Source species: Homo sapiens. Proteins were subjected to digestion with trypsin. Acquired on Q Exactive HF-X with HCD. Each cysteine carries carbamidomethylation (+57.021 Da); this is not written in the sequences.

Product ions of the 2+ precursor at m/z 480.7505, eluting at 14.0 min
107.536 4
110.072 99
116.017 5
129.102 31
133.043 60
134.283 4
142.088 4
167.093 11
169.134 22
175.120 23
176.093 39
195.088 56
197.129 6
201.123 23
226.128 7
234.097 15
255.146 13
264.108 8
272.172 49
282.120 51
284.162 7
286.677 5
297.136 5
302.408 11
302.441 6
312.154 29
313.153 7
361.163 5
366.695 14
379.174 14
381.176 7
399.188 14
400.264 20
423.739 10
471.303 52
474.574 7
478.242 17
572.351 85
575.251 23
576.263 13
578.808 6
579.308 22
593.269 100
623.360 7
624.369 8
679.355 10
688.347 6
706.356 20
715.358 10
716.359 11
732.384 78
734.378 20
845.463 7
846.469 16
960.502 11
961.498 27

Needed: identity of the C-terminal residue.
Arginine (R)

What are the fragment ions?
133.043 → imm(C(cam))
175.120 → y1
201.123 → a2
255.146 → y2-NH3
272.172 → y2
286.677 → y5++
366.695 → y6++
400.264 → y3
471.303 → y4
572.351 → y5
715.358 → y6-NH3
732.384 → y6
845.463 → y7

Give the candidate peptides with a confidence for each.
DICTAKPR
How sure: 99%

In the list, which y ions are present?
y1, y2, y3, y4, y5, y6 and y7.

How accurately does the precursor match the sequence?
The mass error is +0.6 ppm, as the calculated m/z is 480.7502.

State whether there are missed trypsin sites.
It has none.